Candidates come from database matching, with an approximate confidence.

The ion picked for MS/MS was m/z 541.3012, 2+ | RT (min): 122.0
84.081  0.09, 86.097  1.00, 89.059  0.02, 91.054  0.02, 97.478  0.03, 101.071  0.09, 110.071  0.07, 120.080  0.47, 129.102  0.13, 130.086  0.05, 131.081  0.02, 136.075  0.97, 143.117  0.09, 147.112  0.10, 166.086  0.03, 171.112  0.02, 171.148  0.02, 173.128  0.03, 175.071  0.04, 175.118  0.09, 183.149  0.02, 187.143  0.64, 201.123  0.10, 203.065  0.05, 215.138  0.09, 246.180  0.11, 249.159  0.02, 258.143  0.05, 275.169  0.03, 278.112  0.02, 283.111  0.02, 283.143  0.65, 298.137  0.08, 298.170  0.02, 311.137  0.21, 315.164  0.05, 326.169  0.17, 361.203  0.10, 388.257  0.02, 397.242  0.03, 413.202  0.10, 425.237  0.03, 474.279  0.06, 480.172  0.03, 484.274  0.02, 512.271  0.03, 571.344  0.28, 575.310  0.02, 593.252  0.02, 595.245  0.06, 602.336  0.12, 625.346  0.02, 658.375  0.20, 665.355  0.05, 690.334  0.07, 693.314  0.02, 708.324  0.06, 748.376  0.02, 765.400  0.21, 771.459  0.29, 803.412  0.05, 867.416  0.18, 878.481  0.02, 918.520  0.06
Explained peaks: y1 +K (147.112), y2 +V (246.180), y3 +D (361.203), y5 +PL (571.344), y6 +S (658.375), y7 +L (771.459), y8 +F (918.520), b2 +YF (311.137), y1-H2O (129.102), y1-NH3 (130.086), a2 (283.143), int(LS-CO) (173.128), int(LS) (201.123), int(PLD) (326.169), int(SPLD) (413.202), int(PLDV) (425.237), imm(K-NH3) (84.081), imm(L/I) (86.097), imm(F) (120.080), imm(Y) (136.075)
Best candidate: YFLSPLDVK, 99%
Theoretical neutral mass: 1080.5855 Da | Precursor error: +2.1 ppm | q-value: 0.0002 | Taxon: Saccharomyces cerevisiae | Measured neutral mass: 1080.588 Da
Another precursor seems to contribute: DHGDGILLIDSEIAR [z=3] - y1 (175.118), y5 (575.310), b6 (595.245), y6 (690.334), b7 (708.324)

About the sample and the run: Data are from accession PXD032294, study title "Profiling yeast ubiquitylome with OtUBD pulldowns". Species of origin: Saccharomyces cerevisiae. Experimental condition: material: whole cell lysate, affinity pulldown eluate; medium: YPD; time: mid-exponential phase. The enzyme used for digestion was trypsin. MS instrument: Q Exactive.